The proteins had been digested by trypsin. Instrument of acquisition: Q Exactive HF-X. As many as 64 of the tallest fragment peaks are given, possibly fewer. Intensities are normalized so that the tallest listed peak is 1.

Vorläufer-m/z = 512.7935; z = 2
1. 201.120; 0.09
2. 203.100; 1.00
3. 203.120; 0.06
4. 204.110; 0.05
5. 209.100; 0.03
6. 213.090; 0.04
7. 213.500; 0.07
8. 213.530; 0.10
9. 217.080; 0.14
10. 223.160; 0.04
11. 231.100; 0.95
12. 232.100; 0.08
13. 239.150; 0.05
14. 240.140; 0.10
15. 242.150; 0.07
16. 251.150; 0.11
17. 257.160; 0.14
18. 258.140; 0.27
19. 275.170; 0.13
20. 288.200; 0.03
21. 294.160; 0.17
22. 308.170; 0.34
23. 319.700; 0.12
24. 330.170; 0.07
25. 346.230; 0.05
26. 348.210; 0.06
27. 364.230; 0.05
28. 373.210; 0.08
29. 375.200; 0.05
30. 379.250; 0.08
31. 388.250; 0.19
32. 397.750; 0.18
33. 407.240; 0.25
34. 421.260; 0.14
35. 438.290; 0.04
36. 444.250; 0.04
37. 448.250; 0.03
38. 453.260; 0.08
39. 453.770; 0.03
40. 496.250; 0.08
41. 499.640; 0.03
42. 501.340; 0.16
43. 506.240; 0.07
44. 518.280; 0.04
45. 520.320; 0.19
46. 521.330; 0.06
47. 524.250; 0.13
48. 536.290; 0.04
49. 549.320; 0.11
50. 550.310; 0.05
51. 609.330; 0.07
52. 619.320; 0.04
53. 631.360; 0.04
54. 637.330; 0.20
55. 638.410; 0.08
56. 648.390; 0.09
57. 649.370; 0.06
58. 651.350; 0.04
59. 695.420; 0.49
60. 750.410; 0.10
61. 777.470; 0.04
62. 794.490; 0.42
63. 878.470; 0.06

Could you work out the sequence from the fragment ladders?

At charge 2+, a precursor m/z of 512.7935 gives a neutral mass of 1023.572 Da.

y series, reading in from the C-terminus, initial value water plus a proton (19.018):
y2 275.170: +256.152 = a gap consistent with K + Q
y3 388.250: +113.080 = L/I
y4 501.340: +113.090 = L/I
y5 638.410: +137.070 = H
y6 695.420: +57.010 = G
y7 794.490: +99.070 = V
From the last y ion to the intact peptide (MH+): 230.09 = a gap consistent with E + T, or M + V

b ions: N-terminus first, starting mass one proton (1.007):
b2 231.100: +230.093 = a gap consistent with E + T, or M + V
b3 330.170: +99.070 = V
b5 524.250: +194.080 = a gap consistent with G + H
b6 637.330: +113.080 = L/I
b7 750.410: +113.080 = L/I
b8 878.470: +128.060 = Q
From the last b ion to the whole peptide (MH+, less water): 128.10 = K

So far the sequence reads [230.093 Da]VGHLLQK, with masses in place of the unread parts. L stands for leucine or isoleucine, which have the same mass.

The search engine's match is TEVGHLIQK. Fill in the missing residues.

230.093 = TE (calculated 230.090)
Its calculated mass is 1023.571 Da, and the precursor gives 1023.572.

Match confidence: secure
Fragment ions: 203.10 -> a2+, 231.10 -> b2+, 695.42 -> y6+, 794.49 -> y7+, 308.17 -> internal-GHL, 258.14 -> y2-NH3+, 407.24 -> internal-VGHL, 637.33 -> b6+, 388.25 -> y3+, 397.75 -> y7++, 501.34 -> y4+, 257.16 -> y2-H2O+, 524.25 -> b5+, 275.17 -> y2+, 319.70 -> y5++, 251.15 -> internal-HL, 750.41 -> b7+, 453.26 -> y8-H2O++, 638.41 -> y5+, 496.25 -> a5+, 330.17 -> b3+, 506.24 -> b5-H2O+, 242.15 -> internal-IQ, 348.21 -> y6++, 878.47 -> b8+, 619.32 -> b6-H2O+, 777.47 -> y7-NH3+, 213.09 -> b2-H2O+